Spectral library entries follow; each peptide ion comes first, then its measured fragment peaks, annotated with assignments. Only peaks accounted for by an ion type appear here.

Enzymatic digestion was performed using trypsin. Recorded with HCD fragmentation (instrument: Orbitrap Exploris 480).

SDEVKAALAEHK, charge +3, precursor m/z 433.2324
102.055 145 immonium E
110.072 353 immonium H
129.103 999 y1-H2O
130.087 116 y1-NH3
147.114 219 y1
175.072 569 a2
185.057 52 b2-H2O
203.067 587 b2
217.082 53 int DE-CO
228.173 89 int VK
242.631 111 y4++
245.078 195 int DE
249.100 79 int EH-H2O
266.162 185 y2-H2O
267.110 84 int EH
284.173 497 y2
299.173 96 y5++
332.110 197 b3
338.147 138 int AEH
395.206 115 y3-H2O
413.220 147 y3
425.253 80 y8-H2O++
428.253 56 int EVKA
431.181 117 b4
451.231 45 int LAEH
466.243 134 y4-H2O
483.792 272 y9++
484.251 719 y4
539.308 560 y10-H2O++
548.316 248 y10++
579.324 79 y5-H2O
596.822 92 y11-H2O++
597.337 428 y5
605.829 456 y11++
612.300 113 b6-H2O
630.313 177 b6
650.365 65 y6-H2O
668.375 311 y6
683.343 68 b7-H2O
701.349 291 b7
721.402 109 y7-H2O
739.413 713 y7
814.431 61 b8
867.512 225 y8
Confidence: 99%

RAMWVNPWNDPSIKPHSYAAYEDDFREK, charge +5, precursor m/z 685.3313
129.103 210 y1-H2O
130.066 106 y2-NH3++
136.076 91 immonium Y
159.093 105 immonium W
185.094 54 int PS
230.079 80 int ND
256.146 143 int PW-CO
273.139 61 b4++
284.141 160 int PW
359.187 87 b3
379.694 87 b6++
398.188 76 int NPW
428.221 61 b7++
513.209 239 int PWND
517.275 64 a4
545.269 446 b4
576.599 56 y14+++
579.329 158 y4
616.342 125 a5
644.337 435 b5
694.358 69 y5
718.354 560 y18+++
730.384 74 a6
756.699 82 y19+++
758.381 999 b6
794.714 210 y20+++
809.383 129 y6
856.741 74 y21+++
864.395 301 y14++
889.094 190 y22+++
928.439 80 y15++
938.432 128 y7
1077.036 255 y18++
1101.488 96 y8
1172.524 96 y9
1191.556 63 y20++
Confidence: 99%

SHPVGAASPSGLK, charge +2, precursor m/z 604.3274
110.072 28 immonium H
129.103 404 y1-H2O
130.087 28 y1-NH3
143.083 49 int AA
147.114 81 y1
169.134 96 int PV-CO
197.104 155 a2
197.129 48 int PV
225.099 873 b2
421.219 27 b4
483.260 30 int PVGAAS
492.282 139 y11++
501.305 142 y5
588.337 67 y6
595.815 101 p-NH3++
659.373 41 y7
730.415 32 y8
786.397 31 b9-H2O
787.431 293 y9
886.502 107 y10
983.557 999 y11
Confidence: 99%

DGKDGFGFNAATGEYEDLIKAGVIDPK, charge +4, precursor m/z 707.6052
120.081 283 immonium F
129.103 192 y1-H2O
136.076 55 immonium Y
147.114 70 y1
158.094 29 int NA-CO
177.104 29 int GF-CO
186.088 35 int NA
186.125 26 int GK
205.099 33 int GF
226.157 75 y2-H2O
244.167 999 y2
262.120 42 int FN
283.143 26 b3-H2O
288.123 34 int TGE
359.192 35 y3
408.145 25 int YED
416.183 35 b4
460.705 29 b9-H2O++
461.198 27 b9-NH3++
469.707 127 b9++
496.222 32 b10-H2O++
505.226 195 b10++
602.262 26 b6-H2O
620.273 66 b6
628.374 50 y6
659.283 27 b7-H2O
677.294 132 b7
699.418 86 y7
730.911 75 y13++
795.435 40 y14++
806.353 36 b8-H2O
823.941 179 y15++
827.507 86 y8
874.465 247 y16++
900.982 33 y17-H2O++
909.984 134 y17++
921.395 39 b9-NH3
938.404 96 b9
940.600 43 y9
945.503 33 y18++
1009.439 59 b10
1053.678 31 y10
1080.494 32 b11
1297.743 25 y12
Confidence: 99%